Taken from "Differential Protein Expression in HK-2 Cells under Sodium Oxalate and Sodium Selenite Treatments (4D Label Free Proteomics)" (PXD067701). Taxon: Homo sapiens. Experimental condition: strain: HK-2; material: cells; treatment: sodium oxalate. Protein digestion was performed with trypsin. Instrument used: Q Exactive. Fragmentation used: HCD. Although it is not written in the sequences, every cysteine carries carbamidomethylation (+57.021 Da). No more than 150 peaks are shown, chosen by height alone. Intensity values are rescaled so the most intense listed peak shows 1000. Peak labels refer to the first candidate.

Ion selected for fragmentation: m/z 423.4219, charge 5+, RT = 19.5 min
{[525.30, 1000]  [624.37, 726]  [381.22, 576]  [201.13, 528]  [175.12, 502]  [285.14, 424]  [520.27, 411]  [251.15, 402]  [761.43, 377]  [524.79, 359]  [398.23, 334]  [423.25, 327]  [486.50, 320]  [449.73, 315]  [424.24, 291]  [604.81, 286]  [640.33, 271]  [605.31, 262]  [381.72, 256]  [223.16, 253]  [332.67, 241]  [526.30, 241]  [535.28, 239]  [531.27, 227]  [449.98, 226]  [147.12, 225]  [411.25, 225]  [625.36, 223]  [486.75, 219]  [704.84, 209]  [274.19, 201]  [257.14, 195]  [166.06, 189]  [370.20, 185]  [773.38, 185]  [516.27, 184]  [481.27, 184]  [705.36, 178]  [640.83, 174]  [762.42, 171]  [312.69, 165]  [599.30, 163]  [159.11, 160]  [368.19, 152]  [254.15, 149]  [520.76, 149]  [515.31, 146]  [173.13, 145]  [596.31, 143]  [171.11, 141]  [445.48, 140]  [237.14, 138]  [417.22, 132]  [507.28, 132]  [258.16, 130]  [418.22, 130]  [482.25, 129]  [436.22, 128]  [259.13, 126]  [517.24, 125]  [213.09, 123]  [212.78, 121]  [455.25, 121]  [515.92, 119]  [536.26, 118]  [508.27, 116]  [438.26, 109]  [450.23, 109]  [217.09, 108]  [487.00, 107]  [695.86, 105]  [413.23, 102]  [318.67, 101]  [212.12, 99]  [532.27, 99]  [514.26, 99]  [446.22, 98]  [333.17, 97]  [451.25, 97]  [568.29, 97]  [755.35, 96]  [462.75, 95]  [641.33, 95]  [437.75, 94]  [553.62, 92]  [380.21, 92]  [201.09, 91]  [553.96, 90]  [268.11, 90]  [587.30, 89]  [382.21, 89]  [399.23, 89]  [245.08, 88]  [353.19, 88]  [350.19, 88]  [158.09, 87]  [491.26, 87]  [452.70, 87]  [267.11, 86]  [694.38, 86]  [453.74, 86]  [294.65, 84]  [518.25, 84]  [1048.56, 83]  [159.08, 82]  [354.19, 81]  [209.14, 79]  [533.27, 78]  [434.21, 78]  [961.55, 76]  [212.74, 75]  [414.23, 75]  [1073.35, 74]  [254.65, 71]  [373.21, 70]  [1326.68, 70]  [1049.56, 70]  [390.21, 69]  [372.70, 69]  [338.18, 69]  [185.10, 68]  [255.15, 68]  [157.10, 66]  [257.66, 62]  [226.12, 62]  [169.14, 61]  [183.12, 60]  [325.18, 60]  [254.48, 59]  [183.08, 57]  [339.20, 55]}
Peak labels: y1-NH3 = 158.09, b2 = 171.11, y1 = 175.12, y2 = 274.19, y5++ = 312.69, internal SIH = 338.18, y9+++ = 350.19, b6++ = 353.19, y6-NH3++ = 372.70, y6++ = 381.22, y6++ iso1 = 381.72, internal IFH = 398.23, internal IFH iso1 = 399.23, y3 = 411.25, y7++ = 437.75, b4 = 455.25, y8++ = 481.27, y4-H2O = 507.28, y4-NH3 = 508.27, y13+++ = 515.92, y9-NH3++ = 516.27, y9++ = 524.79, y4 = 525.30, y4 iso1 = 526.30, y14+++ = 553.62, y14+++ iso1 = 553.96, y15+++ = 599.30, y10++ = 604.81, y10++ iso1 = 605.31, y5 = 624.37, y11++ = 640.33, y11++ iso1 = 640.83, y11++ iso2 = 641.33, y12++ = 704.84, y6 = 761.43, y13++ = 773.38, y8 = 961.55, y9 = 1048.56, y9 iso1 = 1049.56
Sequences that fit:
1) GIFHIHEACSSIHVNHVR - 99%
Bond coverage: 16 of 17
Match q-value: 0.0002